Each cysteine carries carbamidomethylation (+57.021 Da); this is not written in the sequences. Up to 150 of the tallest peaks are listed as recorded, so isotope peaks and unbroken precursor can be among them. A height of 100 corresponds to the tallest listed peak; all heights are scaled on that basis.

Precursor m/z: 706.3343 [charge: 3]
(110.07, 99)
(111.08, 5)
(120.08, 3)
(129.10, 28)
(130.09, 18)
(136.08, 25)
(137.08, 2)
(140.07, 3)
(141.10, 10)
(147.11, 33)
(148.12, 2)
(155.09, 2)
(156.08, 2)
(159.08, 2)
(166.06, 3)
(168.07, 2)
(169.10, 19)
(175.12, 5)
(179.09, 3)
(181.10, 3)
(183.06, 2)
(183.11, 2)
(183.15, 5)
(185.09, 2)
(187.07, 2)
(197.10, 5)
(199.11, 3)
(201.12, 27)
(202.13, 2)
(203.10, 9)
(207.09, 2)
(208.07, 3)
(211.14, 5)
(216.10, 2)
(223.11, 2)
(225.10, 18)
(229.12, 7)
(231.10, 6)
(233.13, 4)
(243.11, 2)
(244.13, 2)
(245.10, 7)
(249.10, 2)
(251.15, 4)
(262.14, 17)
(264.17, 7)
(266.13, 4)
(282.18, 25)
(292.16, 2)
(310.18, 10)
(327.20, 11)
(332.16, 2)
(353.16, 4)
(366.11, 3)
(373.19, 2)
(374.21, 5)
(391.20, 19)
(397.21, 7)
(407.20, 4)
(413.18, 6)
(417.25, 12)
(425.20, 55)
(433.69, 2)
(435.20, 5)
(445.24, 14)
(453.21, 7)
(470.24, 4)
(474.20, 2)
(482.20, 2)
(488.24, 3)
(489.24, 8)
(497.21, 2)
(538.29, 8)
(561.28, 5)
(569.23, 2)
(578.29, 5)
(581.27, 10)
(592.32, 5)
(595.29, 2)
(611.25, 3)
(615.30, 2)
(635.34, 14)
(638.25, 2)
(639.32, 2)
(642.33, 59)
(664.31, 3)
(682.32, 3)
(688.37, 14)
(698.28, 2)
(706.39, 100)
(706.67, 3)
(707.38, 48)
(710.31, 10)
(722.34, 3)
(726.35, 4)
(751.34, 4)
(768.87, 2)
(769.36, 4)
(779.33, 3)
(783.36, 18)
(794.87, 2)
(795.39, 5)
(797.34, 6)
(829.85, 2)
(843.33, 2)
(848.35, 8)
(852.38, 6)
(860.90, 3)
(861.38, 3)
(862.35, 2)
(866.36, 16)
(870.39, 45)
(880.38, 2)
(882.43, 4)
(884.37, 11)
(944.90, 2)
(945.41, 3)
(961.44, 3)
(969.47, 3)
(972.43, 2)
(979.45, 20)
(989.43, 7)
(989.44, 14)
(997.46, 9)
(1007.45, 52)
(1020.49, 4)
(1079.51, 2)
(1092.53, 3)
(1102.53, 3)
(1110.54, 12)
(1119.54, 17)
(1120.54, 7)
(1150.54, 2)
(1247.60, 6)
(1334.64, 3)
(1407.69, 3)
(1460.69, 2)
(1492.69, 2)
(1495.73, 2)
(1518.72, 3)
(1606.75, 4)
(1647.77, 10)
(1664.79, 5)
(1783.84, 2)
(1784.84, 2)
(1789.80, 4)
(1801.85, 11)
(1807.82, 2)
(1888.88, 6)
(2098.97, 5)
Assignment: DLSHQESSIIHSGSQNSYK [secure]
PTMs: none
Elemental formula: C88H137N27O34
Calculated mass: 2115.9821 Da
Precursor mass error: -0.5 ppm
Cleavages seen: 16 of 18
Order not fixed by the main ion series: D1-L2, S14-Q15
Matched peaks: H immonium (110.07), H immonium 13C (111.08), y1-H2O (129.10), y1-NH3 (130.09), Y immonium (136.08), Y immonium 13C (137.08), y1 (147.11), y1 13C (148.12), int SH-CO (197.10), y3^2 (199.11), a2 (201.12), a2 13C (202.13), int SH-H2O (207.09), int SQ (216.10), int SH (225.10), b2 (229.12), int QN (243.11), int IH (251.15), int HQ (266.13), y2-H2O (292.16), y2 (310.18), int SHQ (353.16), y3 (397.21), b8-H2O^2 (433.69), b4-H2O (435.20), b4 (453.21), int SHQE (482.20), b5 (581.27), b11-H2O^2 (615.30), a6 (682.32), b6 (710.31), y6 (726.35), y14^2 (768.87), a7 (769.36), b7-H2O (779.33), y7 (783.36), b15-H2O^2 (794.87), b7 (797.34), y8-H2O (852.38), b16^2 (860.90), b8-H2O (866.36), y8 (870.39), b8 (884.37), a9 (969.47), b9-H2O (979.45), y9-H2O (989.44), b9 (997.46), y9 (1007.45), b10-H2O (1092.53), y10-H2O (1102.53), b10 (1110.54), b11 (1247.60), b12 (1334.64), y13 (1407.69), b14-H2O (1460.69), y14-H2O (1518.72), b15 (1606.75), y15-NH3 (1647.77), y15 (1664.79), y16-H2O (1783.84), y16-H2O 13C (1784.84), b17-H2O (1789.80), y16 (1801.85), b17 (1807.82), y17 (1888.88)

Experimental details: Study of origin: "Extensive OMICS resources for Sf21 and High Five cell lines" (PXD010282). Species listed for the study: Spodoptera frugiperda and Trichoplusia ni. Experimental condition: strain: Sf21; material: cells; extract: tryptic peptides, high pH reversed-phase prefractionated; method: MaxQuant Andromeda peak list, HCD FTMS. Protease for the digest: trypsin. Where isotope peaks gave a fragment's charge, it was converted to its singly charged m/z.